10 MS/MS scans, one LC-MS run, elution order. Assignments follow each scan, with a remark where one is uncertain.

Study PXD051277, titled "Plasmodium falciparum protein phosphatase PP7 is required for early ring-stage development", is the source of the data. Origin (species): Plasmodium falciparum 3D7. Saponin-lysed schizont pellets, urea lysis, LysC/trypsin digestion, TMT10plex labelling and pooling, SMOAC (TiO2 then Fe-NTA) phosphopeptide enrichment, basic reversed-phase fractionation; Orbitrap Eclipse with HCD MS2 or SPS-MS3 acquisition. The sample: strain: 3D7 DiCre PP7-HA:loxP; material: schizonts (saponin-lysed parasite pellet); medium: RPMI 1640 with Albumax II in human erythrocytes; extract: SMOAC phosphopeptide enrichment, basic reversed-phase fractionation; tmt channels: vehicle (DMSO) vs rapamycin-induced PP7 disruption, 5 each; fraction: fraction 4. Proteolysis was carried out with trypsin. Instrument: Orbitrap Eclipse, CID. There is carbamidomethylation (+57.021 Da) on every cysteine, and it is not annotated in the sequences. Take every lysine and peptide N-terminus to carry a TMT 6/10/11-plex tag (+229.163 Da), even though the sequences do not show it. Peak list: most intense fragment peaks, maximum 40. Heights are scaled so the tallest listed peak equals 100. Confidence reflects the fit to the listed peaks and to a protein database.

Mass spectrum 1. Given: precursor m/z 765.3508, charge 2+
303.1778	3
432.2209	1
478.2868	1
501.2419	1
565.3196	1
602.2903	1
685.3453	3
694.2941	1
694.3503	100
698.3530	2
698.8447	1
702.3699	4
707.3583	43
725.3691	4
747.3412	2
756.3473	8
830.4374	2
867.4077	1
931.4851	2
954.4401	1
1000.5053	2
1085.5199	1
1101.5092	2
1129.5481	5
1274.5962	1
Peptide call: TFSHQTS[Phospho]EQR (confidence 99%)
Mass error: -0.2 ppm
Peak labels: 756.3473 -> precursor-H2O²⁺; 1129.5481 -> b8-H3PO4; 303.1778 -> y2; 830.4374 -> b5; 1000.5053 -> b7-H3PO4; 1101.5092 -> y9-H3PO4; 931.4851 -> b6; 954.4401 -> y8-H3PO4; 565.3196 -> b3; 478.2868 -> b2; 867.4077 -> y7-H3PO4; 432.2209 -> y3; 602.2903 -> y5-H3PO4; 501.2419 -> y4-H3PO4

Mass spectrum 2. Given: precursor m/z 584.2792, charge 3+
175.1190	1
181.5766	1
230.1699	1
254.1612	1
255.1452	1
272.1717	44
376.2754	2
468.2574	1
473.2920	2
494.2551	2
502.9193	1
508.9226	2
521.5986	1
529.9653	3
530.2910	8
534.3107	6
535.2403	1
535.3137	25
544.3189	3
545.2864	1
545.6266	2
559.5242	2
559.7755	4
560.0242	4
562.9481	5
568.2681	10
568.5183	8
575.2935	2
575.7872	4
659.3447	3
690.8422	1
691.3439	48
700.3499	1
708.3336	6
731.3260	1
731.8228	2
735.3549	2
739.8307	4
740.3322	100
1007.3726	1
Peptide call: AM[Oxidation]YNS[Phospho]DKDPR (confidence 85%)
Mass error: -0.3 ppm
Peak labels: 740.3322 -> b8²⁺; 691.3439 -> b8-H3PO4²⁺; 272.1717 -> y2; 708.3336 -> b4-NH3; 562.9481 -> precursor-CH4SO³⁺; 731.8228 -> b8-NH3²⁺; 473.2920 -> internal DK; 731.3260 -> b8-H2O²⁺; 175.1190 -> y1; 1007.3726 -> b6; 254.1612 -> y2-H2O; 230.1699 -> whole tag; 255.1452 -> y2-NH3

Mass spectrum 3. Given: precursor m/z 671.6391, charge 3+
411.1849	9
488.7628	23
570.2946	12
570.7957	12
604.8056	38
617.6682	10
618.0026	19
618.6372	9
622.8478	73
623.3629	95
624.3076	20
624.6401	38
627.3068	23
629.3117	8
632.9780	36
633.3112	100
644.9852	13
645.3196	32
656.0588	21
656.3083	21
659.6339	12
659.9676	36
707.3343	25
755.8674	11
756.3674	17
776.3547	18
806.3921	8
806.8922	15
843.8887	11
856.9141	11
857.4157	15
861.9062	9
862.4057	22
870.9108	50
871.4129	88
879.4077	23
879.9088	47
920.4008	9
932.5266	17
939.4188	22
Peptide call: NFTNNRYS[Phospho]STNTER (confidence 85%)
Mass error: +0.1 ppm
Peak labels: 871.4129 -> b13-H3PO4²⁺+i; 870.9108 -> b13-H3PO4²⁺; 604.8056 -> b8-H3PO4²⁺; 707.3343 -> y6; 488.7628 -> b6²⁺; 939.4188 -> y8-H3PO4; 776.3547 -> y7-H3PO4; 756.3674 -> b11-H3PO4²⁺+i; 806.8922 -> b12-H3PO4²⁺+i; 570.7957 -> b7²⁺+i; 570.2946 -> b7²⁺; 755.8674 -> b11-H3PO4²⁺; 806.3921 -> b12-H3PO4²⁺

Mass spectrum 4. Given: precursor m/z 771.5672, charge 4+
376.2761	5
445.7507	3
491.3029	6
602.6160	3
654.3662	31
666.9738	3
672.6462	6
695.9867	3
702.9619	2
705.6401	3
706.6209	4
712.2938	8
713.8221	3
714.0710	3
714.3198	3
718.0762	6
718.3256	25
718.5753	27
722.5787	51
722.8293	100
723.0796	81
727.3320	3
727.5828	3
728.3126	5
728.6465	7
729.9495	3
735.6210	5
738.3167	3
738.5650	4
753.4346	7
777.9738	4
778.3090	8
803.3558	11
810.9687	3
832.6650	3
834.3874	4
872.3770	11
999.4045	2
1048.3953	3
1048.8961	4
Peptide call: SPCNDS[Phospho]PNHSFNNMS[Phospho]DHVYDK (confidence 50%); else SPCNDS[Phospho]PNHS[Phospho]FNNMSDHVYDK (confidence 40%)
Too few site-determining ions to place the modification firmly.
Peak labels (best match): 654.3662 -> y3; 872.3770 -> b6-H3PO4; 803.3558 -> b5; 753.4346 -> y4; 491.3029 -> y2; 376.2761 -> y1; 1048.8961 -> b16-H3PO4²⁺+i; 834.3874 -> y12-H3PO4²⁺; 1048.3953 -> b16-H3PO4²⁺; 445.7507 -> y5²⁺

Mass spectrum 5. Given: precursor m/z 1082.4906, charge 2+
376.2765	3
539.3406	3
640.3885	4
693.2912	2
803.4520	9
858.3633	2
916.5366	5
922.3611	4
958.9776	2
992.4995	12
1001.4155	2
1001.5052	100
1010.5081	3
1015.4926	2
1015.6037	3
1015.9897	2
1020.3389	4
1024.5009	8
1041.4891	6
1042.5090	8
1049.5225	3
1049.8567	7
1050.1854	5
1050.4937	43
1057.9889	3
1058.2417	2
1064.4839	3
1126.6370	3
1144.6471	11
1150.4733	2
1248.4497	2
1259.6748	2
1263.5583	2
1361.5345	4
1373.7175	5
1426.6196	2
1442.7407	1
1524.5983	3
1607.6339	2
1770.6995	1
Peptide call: SCM[Oxidation]S[Phospho]NDEVIYTYK (confidence 70%); else S[Phospho]CM[Oxidation]SNDEVIYTYK (confidence 25%)
Too few site-determining ions to place the modification firmly.
Peak labels (best match): 1050.4937 -> precursor-CH4SO²⁺; 1144.6471 -> y7; 803.4520 -> y4; 916.5366 -> y5; 1373.7175 -> y9; 640.3885 -> y3; 1020.3389 -> b6; 1361.5345 -> b9; 922.3611 -> b6-H3PO4; 539.3406 -> y2; 1015.6037 -> y6; 376.2765 -> y1; 1126.6370 -> y7-H2O; 1524.5983 -> b10; 1248.4497 -> b8; 1263.5583 -> b9-H3PO4; 693.2912 -> b4-H3PO4; 1426.6196 -> b10-H3PO4; 1259.6748 -> y8; 1607.6339 -> b11-H2O; 1150.4733 -> b8-H3PO4; 1442.7407 -> y10-H3PO4; 1770.6995 -> b12-H2O

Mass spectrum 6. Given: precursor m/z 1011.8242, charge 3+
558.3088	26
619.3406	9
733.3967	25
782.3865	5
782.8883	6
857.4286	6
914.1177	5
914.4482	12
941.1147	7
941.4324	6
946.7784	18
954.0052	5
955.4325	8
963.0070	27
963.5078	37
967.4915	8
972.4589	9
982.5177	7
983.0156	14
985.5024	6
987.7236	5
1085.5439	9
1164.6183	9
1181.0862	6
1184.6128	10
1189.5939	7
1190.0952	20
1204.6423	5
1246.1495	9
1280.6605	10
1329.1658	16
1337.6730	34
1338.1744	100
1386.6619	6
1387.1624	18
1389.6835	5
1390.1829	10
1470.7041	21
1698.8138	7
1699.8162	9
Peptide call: NVDNNADLVNGDVEGLTKYS[Phospho]DSR (confidence 65%); else NVDNNADLVNGDVEGLT[Phospho]KYSDSR (confidence 20%)
Too few site-determining ions to place the modification firmly.
Peak labels (best match): 1337.6730 -> b11-H2O; 558.3088 -> b3; 733.3967 -> y11-H3PO4²⁺; 1470.7041 -> b12; 1387.1624 -> b21²⁺+i; 983.0156 -> y16-H3PO4²⁺+i; 1184.6128 -> b9; 972.4589 -> b7; 1085.5439 -> b8; 619.3406 -> y9-H3PO4²⁺; 1699.8162 -> b14+i; 955.4325 -> b7-NH3; 982.5177 -> y16-H3PO4²⁺; 1189.5939 -> y20-H3PO4²⁺; 1698.8138 -> b14; 1386.6619 -> b21²⁺; 782.8883 -> y11²⁺+i; 857.4286 -> b6; 782.3865 -> y11²⁺

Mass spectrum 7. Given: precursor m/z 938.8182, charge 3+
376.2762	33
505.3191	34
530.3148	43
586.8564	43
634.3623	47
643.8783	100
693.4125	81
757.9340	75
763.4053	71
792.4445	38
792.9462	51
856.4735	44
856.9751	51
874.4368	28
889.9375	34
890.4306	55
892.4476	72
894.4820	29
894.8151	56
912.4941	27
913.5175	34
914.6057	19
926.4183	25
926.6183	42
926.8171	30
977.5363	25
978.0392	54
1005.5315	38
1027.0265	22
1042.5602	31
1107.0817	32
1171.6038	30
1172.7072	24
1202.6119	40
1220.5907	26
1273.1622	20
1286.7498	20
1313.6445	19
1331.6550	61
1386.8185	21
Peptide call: KNETQLNVES[Phospho]QLEEEEK (confidence 99%)
Mass error: +0.8 ppm
Peak labels: 643.8783 -> b7²⁺; 693.4125 -> b8²⁺; 757.9340 -> b9²⁺; 892.4476 -> y5; 763.4053 -> y4; 1331.6550 -> y9-H3PO4; 978.0392 -> b13-H3PO4²⁺+i; 856.9751 -> b11-H3PO4²⁺+i; 792.9462 -> b10-H3PO4²⁺+i; 634.3623 -> y3; 856.4735 -> b11-H3PO4²⁺; 586.8564 -> b6²⁺; 530.3148 -> b5²⁺; 1202.6119 -> y8-H3PO4; 792.4445 -> b10-H3PO4²⁺; 1005.5315 -> y6; 505.3191 -> y2; 376.2762 -> y1; 874.4368 -> y5-H2O; 977.5363 -> b13-H3PO4²⁺; 1172.7072 -> b6; 1286.7498 -> b7

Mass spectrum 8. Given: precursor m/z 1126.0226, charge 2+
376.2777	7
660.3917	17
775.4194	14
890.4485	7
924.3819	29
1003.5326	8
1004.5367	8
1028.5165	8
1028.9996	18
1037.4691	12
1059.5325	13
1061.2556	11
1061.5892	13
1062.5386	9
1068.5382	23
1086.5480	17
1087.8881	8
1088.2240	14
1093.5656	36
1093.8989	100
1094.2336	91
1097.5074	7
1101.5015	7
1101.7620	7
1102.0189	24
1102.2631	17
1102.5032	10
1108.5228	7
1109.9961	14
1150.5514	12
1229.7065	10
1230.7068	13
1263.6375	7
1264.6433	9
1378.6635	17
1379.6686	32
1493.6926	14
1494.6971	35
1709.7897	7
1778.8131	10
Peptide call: NMCSSDIILDDTNS[Phospho]K (confidence 80%); else NMCSSDIILDDT[Phospho]NSK (confidence 15%)
Too few site-determining ions to place the modification firmly.
Peak labels (best match): 924.3819 -> b6; 1378.6635 -> b10; 660.3917 -> y4-H3PO4; 775.4194 -> y5-H3PO4; 1493.6926 -> b11; 1230.7068 -> y9-H3PO4+i; 1150.5514 -> b8; 1037.4691 -> b7; 1229.7065 -> y9-H3PO4; 1264.6433 -> b9+i; 1004.5367 -> y7-H3PO4+i; 1003.5326 -> y7-H3PO4; 1101.5015 -> y7; 376.2777 -> y1; 1263.6375 -> b9; 890.4485 -> y6-H3PO4

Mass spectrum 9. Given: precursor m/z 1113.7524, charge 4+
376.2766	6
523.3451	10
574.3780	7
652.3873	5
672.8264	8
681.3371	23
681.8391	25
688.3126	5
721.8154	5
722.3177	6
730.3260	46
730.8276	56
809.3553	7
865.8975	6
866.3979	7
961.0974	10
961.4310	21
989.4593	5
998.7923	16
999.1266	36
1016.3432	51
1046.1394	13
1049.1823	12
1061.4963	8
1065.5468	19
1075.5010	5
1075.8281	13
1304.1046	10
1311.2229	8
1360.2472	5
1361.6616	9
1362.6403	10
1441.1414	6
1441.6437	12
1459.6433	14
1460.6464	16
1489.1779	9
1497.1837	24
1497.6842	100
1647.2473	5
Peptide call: SGQYHNAEEEGGEIFEISRNECNIPSNNS[Phospho]NNEFK (confidence 50%); else SGQYHNAEEEGGEIFEISRNECNIPS[Phospho]NNSNNEFK (confidence 10%)
Too few site-determining ions to place the modification firmly.
Peak labels (best match): 730.8276 -> y10²⁺+i; 730.3260 -> y10²⁺; 681.8391 -> y10-H3PO4²⁺+i; 1497.1837 -> b24²⁺; 681.3371 -> y10-H3PO4²⁺; 1460.6464 -> y10+i; 1459.6433 -> y10; 1441.6437 -> y10-H2O; 523.3451 -> y2; 1361.6616 -> y10-H3PO4; 809.3553 -> b13²⁺; 866.3979 -> b14²⁺+i; 722.3177 -> y10-NH3²⁺+i; 376.2766 -> y1; 865.8975 -> b14²⁺; 721.8154 -> y10-NH3²⁺; 652.3873 -> y3

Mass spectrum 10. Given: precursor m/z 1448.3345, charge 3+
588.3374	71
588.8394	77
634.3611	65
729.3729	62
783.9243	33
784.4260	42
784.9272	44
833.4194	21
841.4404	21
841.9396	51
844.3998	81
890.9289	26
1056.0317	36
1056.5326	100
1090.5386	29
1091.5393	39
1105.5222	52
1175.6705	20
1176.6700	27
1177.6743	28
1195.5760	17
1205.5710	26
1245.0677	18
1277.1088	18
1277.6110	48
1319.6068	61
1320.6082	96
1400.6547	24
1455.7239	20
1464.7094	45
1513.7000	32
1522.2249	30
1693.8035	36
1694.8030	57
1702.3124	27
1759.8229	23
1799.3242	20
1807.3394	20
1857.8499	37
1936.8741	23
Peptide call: GNVNDDFVNDNFIYYDSNIDDIYDKS[Phospho]DEEK (confidence 90%)
Mass error: +2.1 ppm
Peak labels: 1320.6082 -> b10+i; 844.3998 -> b6; 588.8394 -> y6-H3PO4²⁺+i; 588.3374 -> y6-H3PO4²⁺; 634.3611 -> y3; 729.3729 -> b5; 1319.6068 -> b10; 1694.8030 -> b13+i; 784.9272 -> y9-H3PO4²⁺+2i; 784.4260 -> y9-H3PO4²⁺+i; 1091.5393 -> b8+i; 1056.0317 -> y14-H3PO4²⁺; 1693.8035 -> b13; 783.9243 -> y9-H3PO4²⁺; 1090.5386 -> b8; 1177.6743 -> y6-H3PO4+2i; 1176.6700 -> y6-H3PO4+i; 841.4404 -> y10-H3PO4²⁺; 1175.6705 -> y6-H3PO4